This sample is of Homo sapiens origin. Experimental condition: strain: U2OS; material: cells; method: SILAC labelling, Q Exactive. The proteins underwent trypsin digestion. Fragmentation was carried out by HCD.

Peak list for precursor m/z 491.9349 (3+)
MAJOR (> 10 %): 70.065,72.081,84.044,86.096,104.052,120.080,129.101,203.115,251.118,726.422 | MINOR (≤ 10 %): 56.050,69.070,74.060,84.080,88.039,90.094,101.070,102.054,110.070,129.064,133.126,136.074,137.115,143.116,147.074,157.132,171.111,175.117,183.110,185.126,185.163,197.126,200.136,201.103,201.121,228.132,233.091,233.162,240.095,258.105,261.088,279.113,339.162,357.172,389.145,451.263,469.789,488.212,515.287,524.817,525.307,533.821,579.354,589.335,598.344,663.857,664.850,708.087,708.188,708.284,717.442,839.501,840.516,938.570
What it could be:
1. FMEQVIFKYLR - 99%
Molecular formula: C71H108N16O16S | Monoisotopic mass: 1472.7850 Da | Error: -1.4 ppm | Organism: Homo sapiens | Observed mass: 1472.783 Da
Identified fragments: immonium V = 72.081, immonium E-H2O = 84.044, immonium K-NH3 = 84.080, immonium L/I = 86.096, immonium Q = 101.070, immonium E = 102.054, immonium M = 104.052, immonium F = 120.080, immonium Y = 136.074, y1 = 175.117, int QV-CO = 200.136, int QV = 228.132, int ME-CO = 233.091, int EQ-H2O = 240.095, a2 = 251.118, int EQ = 258.105, int ME = 261.088, b2 = 279.113, int EQV-H2O = 339.162, int EQV = 357.172, int MEQ = 389.145, y3 = 451.263, y7²⁺ = 469.789, int MEQV = 488.212, y8-NH3²⁺ = 525.307, y8²⁺ = 533.821, y4 = 579.354, y9-H2O²⁺ = 589.335, y9²⁺ = 598.344, y10²⁺ = 663.857, y5 = 726.422, y6 = 839.501, y7 = 938.570